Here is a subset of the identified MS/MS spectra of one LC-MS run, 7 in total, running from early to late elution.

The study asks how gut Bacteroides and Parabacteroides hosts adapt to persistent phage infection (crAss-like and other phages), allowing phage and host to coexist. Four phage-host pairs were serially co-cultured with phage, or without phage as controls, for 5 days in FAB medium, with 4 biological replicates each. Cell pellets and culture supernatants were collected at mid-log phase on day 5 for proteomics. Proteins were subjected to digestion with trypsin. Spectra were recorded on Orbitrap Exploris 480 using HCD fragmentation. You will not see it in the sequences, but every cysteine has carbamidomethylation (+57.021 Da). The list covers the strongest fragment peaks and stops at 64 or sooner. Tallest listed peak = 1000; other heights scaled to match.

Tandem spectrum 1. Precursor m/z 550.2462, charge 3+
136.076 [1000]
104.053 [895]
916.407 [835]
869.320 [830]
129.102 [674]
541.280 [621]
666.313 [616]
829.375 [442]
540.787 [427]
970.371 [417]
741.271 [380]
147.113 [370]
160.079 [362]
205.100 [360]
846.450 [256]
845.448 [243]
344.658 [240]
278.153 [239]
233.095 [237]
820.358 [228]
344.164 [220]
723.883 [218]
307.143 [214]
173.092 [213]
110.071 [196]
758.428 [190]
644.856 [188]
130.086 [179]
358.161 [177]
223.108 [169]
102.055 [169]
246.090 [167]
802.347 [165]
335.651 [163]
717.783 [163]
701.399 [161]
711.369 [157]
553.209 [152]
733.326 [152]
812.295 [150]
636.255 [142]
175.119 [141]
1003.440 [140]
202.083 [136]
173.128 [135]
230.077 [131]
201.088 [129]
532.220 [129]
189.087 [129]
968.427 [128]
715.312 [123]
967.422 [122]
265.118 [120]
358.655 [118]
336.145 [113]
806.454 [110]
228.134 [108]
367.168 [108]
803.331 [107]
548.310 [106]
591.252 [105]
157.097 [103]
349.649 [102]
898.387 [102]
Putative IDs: {"YRDNPSSYDSSVMK": "90%"}
Modifications: none
Monoisotopic mass: 1647.7199 Da
Assigned peaks: 104.053 -> immonium M | 129.102 -> y1-H2O | 130.086 -> y1-NH3 | 136.076 -> immonium Y | 147.113 -> y1 | 278.153 -> y2 | 358.161 -> b6-H2O^2+ | 358.655 -> b6-NH3^2+ | 367.168 -> b6^2+ | 532.220 -> b4-NH3 | 666.313 -> y6 | 715.312 -> b6-H2O | 733.326 -> b6 | 802.347 -> b7-H2O | 803.331 -> b7-NH3 | 820.358 -> b7 | 829.375 -> y7 | 916.407 -> y8 | 1003.440 -> y9

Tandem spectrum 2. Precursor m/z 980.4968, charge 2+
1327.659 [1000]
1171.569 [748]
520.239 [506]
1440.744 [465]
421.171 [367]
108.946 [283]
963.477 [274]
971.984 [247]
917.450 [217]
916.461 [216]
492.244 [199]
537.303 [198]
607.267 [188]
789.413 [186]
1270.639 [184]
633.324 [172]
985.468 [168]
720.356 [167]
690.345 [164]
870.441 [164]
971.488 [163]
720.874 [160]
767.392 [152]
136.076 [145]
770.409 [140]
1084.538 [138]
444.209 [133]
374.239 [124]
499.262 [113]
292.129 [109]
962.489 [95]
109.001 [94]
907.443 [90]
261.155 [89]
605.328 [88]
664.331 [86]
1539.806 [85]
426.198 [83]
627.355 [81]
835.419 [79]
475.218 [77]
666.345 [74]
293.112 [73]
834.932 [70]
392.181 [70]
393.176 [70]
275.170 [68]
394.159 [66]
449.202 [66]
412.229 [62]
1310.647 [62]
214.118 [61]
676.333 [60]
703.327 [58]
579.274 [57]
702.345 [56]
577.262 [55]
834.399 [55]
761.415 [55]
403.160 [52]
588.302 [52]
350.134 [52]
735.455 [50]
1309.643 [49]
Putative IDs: {"AGYEVIGVSVDNEKSHQK": "99%"}
Modifications: none
Monoisotopic mass: 1958.9698 Da
Assigned peaks: 136.076 -> immonium Y | 275.170 -> y2 | 292.129 -> b3 | 293.112 -> int YE | 350.134 -> int GYE | 392.181 -> int YEV | 393.176 -> a4 | 403.160 -> b4-H2O | 412.229 -> y3 | 421.171 -> b4 | 449.202 -> int GYEV | 492.244 -> a5 | 499.262 -> y4 | 520.239 -> b5 | 605.328 -> a6 | 627.355 -> y5 | 633.324 -> b6 | 664.331 -> y12^2+ | 690.345 -> b7 | 720.874 -> y13^2+ | 761.415 -> a8 | 770.409 -> y14^2+ | 789.413 -> b8 | 834.399 -> b16-H2O^2+ | 834.932 -> y15^2+ | 870.441 -> y7 | 907.443 -> b17^2+ | 916.461 -> y16^2+ | 971.488 -> precursor-H2O^2+ | 971.984 -> precursor-NH3^2+ | 985.468 -> y8 | 1084.538 -> y9 | 1171.569 -> y10 | 1270.639 -> y11 | 1309.643 -> y12-H2O | 1310.647 -> y12-H2O 13C | 1327.659 -> y12 | 1440.744 -> y13 | 1539.806 -> y14

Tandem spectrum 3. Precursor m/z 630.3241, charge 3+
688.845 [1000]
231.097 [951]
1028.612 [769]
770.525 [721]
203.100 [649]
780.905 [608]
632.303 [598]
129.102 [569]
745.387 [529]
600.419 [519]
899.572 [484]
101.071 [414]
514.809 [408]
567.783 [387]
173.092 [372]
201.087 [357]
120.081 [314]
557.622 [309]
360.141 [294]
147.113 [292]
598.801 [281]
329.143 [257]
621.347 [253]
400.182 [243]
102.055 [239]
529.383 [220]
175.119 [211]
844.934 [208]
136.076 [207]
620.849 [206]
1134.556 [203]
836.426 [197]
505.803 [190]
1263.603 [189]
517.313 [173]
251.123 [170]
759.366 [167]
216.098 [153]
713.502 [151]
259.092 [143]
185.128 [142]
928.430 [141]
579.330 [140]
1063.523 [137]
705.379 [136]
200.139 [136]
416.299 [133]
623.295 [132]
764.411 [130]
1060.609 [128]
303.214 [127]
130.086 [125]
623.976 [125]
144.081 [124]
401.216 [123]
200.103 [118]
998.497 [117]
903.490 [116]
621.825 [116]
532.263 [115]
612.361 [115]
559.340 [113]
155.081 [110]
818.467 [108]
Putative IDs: {"AEQAIIEACEEKGLTAR": "90%"}
Modifications: only the fixed ones
Monoisotopic mass: 1887.9360 Da
Assigned peaks: 101.071 -> immonium Q | 102.055 -> immonium E | 173.092 -> a2 | 175.119 -> y1 | 201.087 -> b2 | 329.143 -> b3 | 400.182 -> b4 | 517.313 -> y5 | 532.263 -> y9^2+ | 567.783 -> y10^2+ | 623.295 -> y11-H2O^2+ | 632.303 -> y11^2+ | 688.845 -> y12^2+ | 745.387 -> y13^2+ | 780.905 -> y14^2+ | 836.426 -> y15-NH3^2+ | 844.934 -> y15^2+ | 903.490 -> y8 | 1063.523 -> y9 | 1134.556 -> y10 | 1263.603 -> y11
Probably co-isolated: TEEEGLALLRK (2+, m/z 629.85): 147.113 -> y1 | 231.097 -> b2 | 303.214 -> y2 | 360.141 -> b3 | 416.299 -> y3 | 529.383 -> y4 | 600.419 -> y5 | 713.502 -> y6 | 770.525 -> y7 | 899.572 -> y8 | 1028.612 -> y9

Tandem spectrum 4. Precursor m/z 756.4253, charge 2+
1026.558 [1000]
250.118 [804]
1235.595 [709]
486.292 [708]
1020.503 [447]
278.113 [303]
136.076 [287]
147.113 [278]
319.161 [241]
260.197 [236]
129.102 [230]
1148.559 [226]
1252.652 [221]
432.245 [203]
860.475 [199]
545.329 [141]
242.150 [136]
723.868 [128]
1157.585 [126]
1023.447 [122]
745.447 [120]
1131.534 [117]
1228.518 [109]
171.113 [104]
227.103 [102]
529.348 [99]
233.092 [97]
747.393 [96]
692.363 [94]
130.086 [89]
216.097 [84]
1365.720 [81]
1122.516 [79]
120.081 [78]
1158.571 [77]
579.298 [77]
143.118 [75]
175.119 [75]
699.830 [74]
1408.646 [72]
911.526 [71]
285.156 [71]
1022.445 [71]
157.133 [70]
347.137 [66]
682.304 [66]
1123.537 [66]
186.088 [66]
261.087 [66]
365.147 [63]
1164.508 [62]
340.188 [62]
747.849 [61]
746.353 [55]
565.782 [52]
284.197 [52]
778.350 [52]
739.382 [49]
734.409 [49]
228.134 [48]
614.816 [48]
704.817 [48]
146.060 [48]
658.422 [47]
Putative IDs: {"TVREVLAAADPELK": "90%"}
Modifications: none
Monoisotopic mass: 1510.8355 Da
Assigned peaks: 129.102 -> y1-H2O | 130.086 -> y1-NH3 | 147.113 -> y1 | 260.197 -> y2 | 284.197 -> int VLA | 340.188 -> int PEL | 486.292 -> y4 | 911.526 -> b9 | 1026.558 -> b10 | 1252.652 -> b12
Probably co-isolated: NYSQCDSLLLGDK (2+, m/z 756.86): 278.113 -> b2 | 319.161 -> y3 | 365.147 -> b3 | 432.245 -> y4 | 545.329 -> y5 | 745.447 -> y7 | 860.475 -> y8 | 1020.503 -> y9 | 1148.559 -> y10 | 1235.595 -> y11

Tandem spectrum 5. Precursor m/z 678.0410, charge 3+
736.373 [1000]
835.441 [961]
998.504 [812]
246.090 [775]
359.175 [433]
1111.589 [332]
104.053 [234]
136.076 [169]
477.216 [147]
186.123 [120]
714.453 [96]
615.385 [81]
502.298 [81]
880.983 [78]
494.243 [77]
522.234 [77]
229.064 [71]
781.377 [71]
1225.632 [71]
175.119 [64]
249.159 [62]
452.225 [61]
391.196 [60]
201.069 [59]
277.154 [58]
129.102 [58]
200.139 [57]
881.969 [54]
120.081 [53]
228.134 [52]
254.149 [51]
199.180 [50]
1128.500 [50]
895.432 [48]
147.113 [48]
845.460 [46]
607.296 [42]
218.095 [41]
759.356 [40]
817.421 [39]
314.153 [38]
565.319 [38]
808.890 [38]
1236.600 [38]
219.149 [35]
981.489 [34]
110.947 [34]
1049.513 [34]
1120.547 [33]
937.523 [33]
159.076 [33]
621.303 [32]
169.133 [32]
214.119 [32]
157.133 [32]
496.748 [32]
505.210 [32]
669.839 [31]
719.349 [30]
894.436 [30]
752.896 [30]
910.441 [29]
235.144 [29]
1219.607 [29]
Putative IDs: {"ASLANLNEKDYVVIGQGIK": "90%"}
Modifications: none
Monoisotopic mass: 2031.1001 Da
Assigned peaks: 129.102 -> y1-H2O | 136.076 -> immonium Y | 147.113 -> y1 | 159.076 -> b2 | 254.149 -> b3-H2O | 502.298 -> y5 | 615.385 -> y6 | 714.453 -> y7 | 845.460 -> y15^2+ | 880.983 -> y16^2+ | 937.523 -> y17^2+ | 1219.607 -> b11
Probably co-isolated: MNIYVGNLNYR (2+, m/z 678.84): 175.119 -> y1 | 246.090 -> b2 | 359.175 -> b3 | 452.225 -> y3 | 621.303 -> b5 | 736.373 -> y6 | 835.441 -> y7 | 998.504 -> y8 | 1111.589 -> y9 | 1225.632 -> y10

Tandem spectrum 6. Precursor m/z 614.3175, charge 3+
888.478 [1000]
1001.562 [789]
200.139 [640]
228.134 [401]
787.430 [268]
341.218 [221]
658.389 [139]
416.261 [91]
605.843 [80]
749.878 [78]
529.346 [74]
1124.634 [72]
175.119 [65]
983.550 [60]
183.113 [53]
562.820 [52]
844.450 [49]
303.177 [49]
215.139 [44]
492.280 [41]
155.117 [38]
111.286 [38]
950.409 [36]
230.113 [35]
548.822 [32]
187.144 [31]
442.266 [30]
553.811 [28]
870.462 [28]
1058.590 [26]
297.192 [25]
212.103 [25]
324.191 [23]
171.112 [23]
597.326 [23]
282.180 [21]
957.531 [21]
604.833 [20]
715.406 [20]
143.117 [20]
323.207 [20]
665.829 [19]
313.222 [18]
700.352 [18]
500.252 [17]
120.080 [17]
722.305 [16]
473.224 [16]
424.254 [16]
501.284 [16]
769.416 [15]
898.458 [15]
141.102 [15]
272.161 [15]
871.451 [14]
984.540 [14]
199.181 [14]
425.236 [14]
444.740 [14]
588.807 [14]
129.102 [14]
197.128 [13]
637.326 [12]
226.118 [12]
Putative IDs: {"AGTLPAGPLIDLCYSHR": "90%"}
Modifications: only the fixed ones
Monoisotopic mass: 1839.9302 Da
Assigned peaks: 175.119 -> y1 | 212.103 -> b3-H2O | 230.113 -> b3 | 588.807 -> y9^2+ | 637.326 -> y10^2+ | 665.829 -> y11^2+ | 722.305 -> y5 | 749.878 -> y13^2+ | 950.409 -> y7
Probably co-isolated: NLLTEEILQR (2+, m/z 614.85): 228.134 -> b2 | 303.177 -> y2 | 341.218 -> b3 | 416.261 -> y3 | 442.266 -> b4 | 529.346 -> y4 | 658.389 -> y5 | 700.352 -> b6 | 787.430 -> y6 | 888.478 -> y7 | 1001.562 -> y8

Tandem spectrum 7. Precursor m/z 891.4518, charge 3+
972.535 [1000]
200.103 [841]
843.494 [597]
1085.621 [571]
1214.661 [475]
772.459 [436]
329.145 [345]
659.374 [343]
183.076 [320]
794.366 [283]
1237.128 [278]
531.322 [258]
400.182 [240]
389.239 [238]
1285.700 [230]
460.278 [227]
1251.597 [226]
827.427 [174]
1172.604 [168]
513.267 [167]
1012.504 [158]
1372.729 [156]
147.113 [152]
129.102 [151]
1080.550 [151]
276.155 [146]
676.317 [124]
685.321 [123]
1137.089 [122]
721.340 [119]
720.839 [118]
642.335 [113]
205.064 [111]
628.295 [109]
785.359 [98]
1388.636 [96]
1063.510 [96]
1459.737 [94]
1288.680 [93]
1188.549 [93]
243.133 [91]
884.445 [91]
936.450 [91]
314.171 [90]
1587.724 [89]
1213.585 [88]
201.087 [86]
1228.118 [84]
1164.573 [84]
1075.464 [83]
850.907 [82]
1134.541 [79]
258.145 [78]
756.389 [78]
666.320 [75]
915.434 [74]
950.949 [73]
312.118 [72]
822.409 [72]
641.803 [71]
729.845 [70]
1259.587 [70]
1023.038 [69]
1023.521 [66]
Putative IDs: {"AQEALDKAGQGGSSSAEIEALQAALEK": "99%"}
Modifications: none
Monoisotopic mass: 2671.3301 Da
Assigned peaks: 129.102 -> y1-H2O | 147.113 -> y1 | 183.076 -> b2-NH3 | 200.103 -> b2 | 201.087 -> int EA | 243.133 -> int EI | 258.145 -> y2-H2O | 276.155 -> y2 | 312.118 -> b3-NH3 | 314.171 -> int EAL | 329.145 -> b3 | 389.239 -> y3 | 400.182 -> b4 | 460.278 -> y4 | 513.267 -> b5 | 628.295 -> b6 | 641.803 -> b14-H2O^2+ | 659.374 -> y6 | 685.321 -> b15-H2O^2+ | 720.839 -> b16-H2O^2+ | 721.340 -> b16-H2O^2+ 13C | 729.845 -> b16^2+ | 756.389 -> b7 | 772.459 -> y7 | 785.359 -> b17-H2O^2+ | 794.366 -> b17^2+ | 822.409 -> y17-NH3^2+ | 827.427 -> b8 | 843.494 -> y8 | 850.907 -> b18^2+ | 884.445 -> b9 | 915.434 -> b19^2+ | 950.949 -> b20^2+ | 972.535 -> y9 | 1012.504 -> b10 | 1023.038 -> y21^2+ | 1080.550 -> y22^2+ | 1085.621 -> y10 | 1137.089 -> y23^2+ | 1172.604 -> y24^2+ | 1213.585 -> b13 | 1214.661 -> y11 | 1228.118 -> y25-H2O^2+ | 1237.128 -> y25^2+ | 1285.700 -> y12 | 1372.729 -> y13 | 1587.724 -> b17